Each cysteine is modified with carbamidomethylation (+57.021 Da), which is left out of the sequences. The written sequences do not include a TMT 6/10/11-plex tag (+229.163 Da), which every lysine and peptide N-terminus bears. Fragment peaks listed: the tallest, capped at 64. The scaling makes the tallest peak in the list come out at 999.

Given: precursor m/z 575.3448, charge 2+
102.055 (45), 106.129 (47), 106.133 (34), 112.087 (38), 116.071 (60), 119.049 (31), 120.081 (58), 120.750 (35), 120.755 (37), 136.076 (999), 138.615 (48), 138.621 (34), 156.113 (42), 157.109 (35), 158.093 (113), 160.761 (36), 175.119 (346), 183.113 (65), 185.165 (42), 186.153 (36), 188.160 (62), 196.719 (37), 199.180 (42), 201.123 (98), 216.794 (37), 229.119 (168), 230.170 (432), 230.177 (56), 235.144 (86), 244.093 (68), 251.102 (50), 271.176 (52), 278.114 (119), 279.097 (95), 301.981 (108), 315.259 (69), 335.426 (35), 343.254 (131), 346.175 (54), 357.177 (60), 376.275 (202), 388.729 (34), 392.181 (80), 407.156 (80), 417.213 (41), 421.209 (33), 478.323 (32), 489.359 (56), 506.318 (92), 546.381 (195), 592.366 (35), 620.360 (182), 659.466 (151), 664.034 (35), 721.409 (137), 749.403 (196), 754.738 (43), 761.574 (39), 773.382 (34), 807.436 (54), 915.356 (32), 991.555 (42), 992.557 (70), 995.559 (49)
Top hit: LYNELLR (70%) / LYNEILR (10%) / IYNELIR (10%)
These differ only by I and L, which have the same mass.
Neutral mass: 1148.675 Da
Assigned peaks for the first candidate: 175.12 y1, 807.44 y6, 343.25 b1, 506.32 b2, 620.36 b3, 749.40 b4, 157.11 y1-H2O, 158.09 y1-NH3, 271.18 y2-NH3, 315.26 a1, 478.32 a2, 592.37 a3, 721.41 a4, 357.18 int. NEL, 407.16 int. YNE, 102.06 E immonium, 112.09 R-NH3 immonium, 136.08 Y immonium, 230.17 intact tag

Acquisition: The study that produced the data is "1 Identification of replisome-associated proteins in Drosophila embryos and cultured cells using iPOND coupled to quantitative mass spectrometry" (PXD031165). Origin (species): Drosophila melanogaster. Experimental condition: material: whole embryos; time: 3-5 h after egg laying (post-MZT); extract: iPOND streptavidin pull-down of EdU-labelled nascent chromatin; multiplexed conditions: EdU pulse and thymidine chase replicates. Protease for the digest: trypsin. For these spectra the fragmentation method was HCD.